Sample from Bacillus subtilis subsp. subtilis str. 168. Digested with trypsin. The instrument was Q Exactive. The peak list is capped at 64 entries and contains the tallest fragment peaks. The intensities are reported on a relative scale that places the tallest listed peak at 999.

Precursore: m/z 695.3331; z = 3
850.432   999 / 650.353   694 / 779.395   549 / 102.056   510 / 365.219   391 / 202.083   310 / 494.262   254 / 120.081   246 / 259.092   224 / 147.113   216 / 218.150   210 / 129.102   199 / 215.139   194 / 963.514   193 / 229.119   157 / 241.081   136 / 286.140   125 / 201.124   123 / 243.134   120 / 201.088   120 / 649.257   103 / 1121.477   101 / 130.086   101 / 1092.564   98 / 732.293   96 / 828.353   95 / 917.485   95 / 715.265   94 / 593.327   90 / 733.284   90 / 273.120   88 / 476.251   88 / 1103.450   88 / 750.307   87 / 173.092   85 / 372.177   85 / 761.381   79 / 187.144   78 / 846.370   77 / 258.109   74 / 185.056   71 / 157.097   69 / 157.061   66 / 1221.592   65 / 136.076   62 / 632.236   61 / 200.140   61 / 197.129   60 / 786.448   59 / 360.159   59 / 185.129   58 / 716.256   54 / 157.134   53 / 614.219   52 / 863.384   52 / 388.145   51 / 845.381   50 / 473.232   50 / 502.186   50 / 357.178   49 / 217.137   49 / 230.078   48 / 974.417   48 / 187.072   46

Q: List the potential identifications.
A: SNADNFTIEEIAEGVEFAK
P(correct): 99%
Also possible: none

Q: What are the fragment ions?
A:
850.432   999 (y8) / 650.353   694 (y6) / 779.395   549 (y7) / 102.056   510 (imm. E) / 365.219   391 (y3) / 202.083   310 (b2) / 494.262   254 (y4) / 120.081   246 (imm. F) / 259.092   224 (internal EE) / 147.113   216 (y1) / 218.150   210 (y2) / 129.102   199 (y1-H2O) / 215.139   194 (internal TI) / 963.514   193 (y9) / 229.119   157 (internal VE) / 241.081   136 (internal EE-H2O) / 286.140   125 (internal EGV) / 201.124   123 (y2-NH3) / 243.134   120 (internal IE) / 201.088   120 (internal AE) / 649.257   103 (b6) / 1121.477   101 (b10) / 130.086   101 (y1-NH3) / 1092.564   98 (y10) / 732.293   96 (b7-H2O) / 828.353   95 (unknown) / 917.485   95 (unknown) / 715.265   94 (unknown) / 593.327   90 (y5) / 733.284   90 (b7-NH3) / 273.120   88 (b3) / 476.251   88 (y4-H2O) / 1103.450   88 (unknown) / 750.307   87 (b7) / 173.092   85 (internal AE-CO) / 372.177   85 (internal IEE) / 761.381   79 (y7-H2O) / 187.144   78 (internal TI-CO) / 846.370   77 (b8-NH3) / 258.109   74 (internal AEG) / 185.056   71 (b2-NH3) / 157.097   69 (internal GV) / 157.061   66 (unknown) / 1221.592   65 (y11) / 136.076   62 (unknown) / 632.236   61 (b6-NH3) / 200.140   61 (y2-H2O) / 197.129   60 (internal TI-H2O) / 786.448   59 (unknown) / 360.159   59 (unknown) / 185.129   58 (internal IA) / 716.256   54 (unknown) / 157.134   53 (internal IA-CO) / 614.219   52 (unknown) / 863.384   52 (b8) / 388.145   51 (b4) / 845.381   50 (b8-H2O) / 473.232   50 (unknown) / 502.186   50 (b5) / 357.178   49 (internal AEGV) / 217.137   49 (unknown) / 230.078   48 (internal DN) / 974.417   48 (b9-H2O) / 187.072   46 (internal AD)

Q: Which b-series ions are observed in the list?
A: b2, b3, b4, b5, b6, b7, b8 and b10.

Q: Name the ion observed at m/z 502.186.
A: You are looking at b5 at m/z 502.186, which corresponds to the first 5 residues (SNADN), charge 1+.

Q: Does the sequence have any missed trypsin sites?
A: No site was missed.

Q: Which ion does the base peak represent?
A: Ion y8 is the peak at m/z 850.432: the last 8 residues (AEGVEFAK), charge 1+.